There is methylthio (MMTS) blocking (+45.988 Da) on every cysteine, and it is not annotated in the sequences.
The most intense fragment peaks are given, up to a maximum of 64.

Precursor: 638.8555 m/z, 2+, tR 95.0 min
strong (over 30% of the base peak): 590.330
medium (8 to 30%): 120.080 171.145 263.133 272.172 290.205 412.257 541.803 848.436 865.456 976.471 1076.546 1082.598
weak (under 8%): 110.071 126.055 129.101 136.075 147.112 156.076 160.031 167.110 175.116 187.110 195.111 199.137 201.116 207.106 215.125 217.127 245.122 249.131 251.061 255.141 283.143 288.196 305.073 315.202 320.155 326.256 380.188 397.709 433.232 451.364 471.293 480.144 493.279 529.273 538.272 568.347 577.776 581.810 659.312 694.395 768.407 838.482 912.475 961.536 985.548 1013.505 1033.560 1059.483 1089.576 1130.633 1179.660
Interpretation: PPPFLQNAPPAK
Probability: 0.99
Chemical formula: C61H93N15O15
Calculated mass: 1275.6976 Da
Matched intensity: 51%
Cleavages seen: 7 of 11
Organism: Heligmosomoides polygyrus
Precursor neutral mass: 1275.696 Da
Termini: one end was not made by the enzyme
Order not fixed by the main ion series: L5-A8, P10-A11
What each peak is:
| m/z | ion |
|---|---|
| 147.112 | y1 |
| 315.202 | y3 |
| 412.257 | y4 |
| 838.482 | y8 |
| 985.548 | y9 |
| 493.279 | y9++ |
| 1082.598 | y10 |
| 541.803 | y10++ |
| 1179.660 | y11 |
| 590.330 | y11++ |
| 195.111 | b2 |
| 865.456 | b8 |
| 129.101 | y1-H2O |
| 581.810 | y11-NH3++ |
| 848.436 | b8-NH3 |
| 283.143 | internal NAP |
| 120.080 | imm F |

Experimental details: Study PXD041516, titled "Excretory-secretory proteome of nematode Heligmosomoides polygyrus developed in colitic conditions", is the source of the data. In terms of species, the sample is from Heligmosomoides polygyrus bakeri. The sample: material: excretory-secretory products; time: L4 stage (6 days post infection). Proteins were cut into peptides with trypsin. The measurements were made on LTQ Orbitrap Elite.